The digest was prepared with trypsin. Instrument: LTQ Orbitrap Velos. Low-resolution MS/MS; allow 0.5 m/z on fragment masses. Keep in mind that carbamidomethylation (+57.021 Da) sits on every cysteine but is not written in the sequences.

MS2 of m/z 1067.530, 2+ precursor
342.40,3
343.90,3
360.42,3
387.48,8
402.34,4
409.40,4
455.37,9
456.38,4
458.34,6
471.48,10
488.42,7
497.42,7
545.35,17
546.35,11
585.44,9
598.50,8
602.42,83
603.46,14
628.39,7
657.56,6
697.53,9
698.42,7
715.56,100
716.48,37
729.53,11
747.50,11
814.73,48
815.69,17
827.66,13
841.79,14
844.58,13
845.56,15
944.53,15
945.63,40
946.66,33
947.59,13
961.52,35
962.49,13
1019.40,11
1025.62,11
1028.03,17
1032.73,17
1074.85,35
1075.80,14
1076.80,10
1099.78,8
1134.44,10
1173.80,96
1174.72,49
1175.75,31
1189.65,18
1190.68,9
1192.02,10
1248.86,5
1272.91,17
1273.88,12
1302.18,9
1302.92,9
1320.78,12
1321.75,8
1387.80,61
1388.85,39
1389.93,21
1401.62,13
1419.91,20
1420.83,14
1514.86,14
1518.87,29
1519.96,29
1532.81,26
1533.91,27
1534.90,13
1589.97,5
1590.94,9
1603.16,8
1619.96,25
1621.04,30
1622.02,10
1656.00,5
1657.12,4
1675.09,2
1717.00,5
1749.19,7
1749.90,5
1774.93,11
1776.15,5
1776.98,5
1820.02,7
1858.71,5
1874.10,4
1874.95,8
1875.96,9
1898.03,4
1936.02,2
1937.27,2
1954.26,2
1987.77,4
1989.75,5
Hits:
- VTDAQTMDVVEMVLGGQVNK - 99%
Modifications: none
Monoisotopic mass: 2133.0446 Da
Cleavages seen: 15 of 19
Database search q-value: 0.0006
Observed mass: 2133.045 Da
Explained peaks: 360.42 (y3) | 488.42 (y4) | 545.35 (y5) | 602.42 (y6) | 715.56 (y7) | 814.73 (y8) | 945.63 (y9) | 1074.85 (y10) | 1173.80 (y11) | 1272.91 (y12) | 1387.80 (y13) | 1518.87 (y14) | 1619.96 (y15) | 387.48 (b4) | 747.50 (b7) | 961.52 (b9) | 1189.65 (b11) | 1320.78 (b12) | 1419.91 (b13) | 1532.81 (b14) | 1589.97 (b15) | 1774.93 (b17) | 1874.10 (b18) | 342.40 (y3-H2O) | 585.44 (y6-NH3) | 697.53 (y7-H2O) | 497.42 (b5-H2O) | 598.50 (b6-H2O) | 729.53 (b7-H2O) | 844.58 (b8-H2O) | 845.56 (b8-NH3) | 944.53 (b9-NH3) | 1514.86 (b14-H2O) | 603.46 (y6 M+1) | 716.48 (y7 M+1) | 815.69 (y8 M+1) | 962.49 (b9 M+1) | 1075.80 (y10 M+1) | 1174.72 (y11 M+1) | 1190.68 (b11 M+1) | 1273.88 (y12 M+1) | 1321.75 (b12 M+1) | 1388.85 (y13 M+1) | 1420.83 (b13 M+1) | 1519.96 (y14 M+1) | 1533.91 (b14 M+1) | 1621.04 (y15 M+1)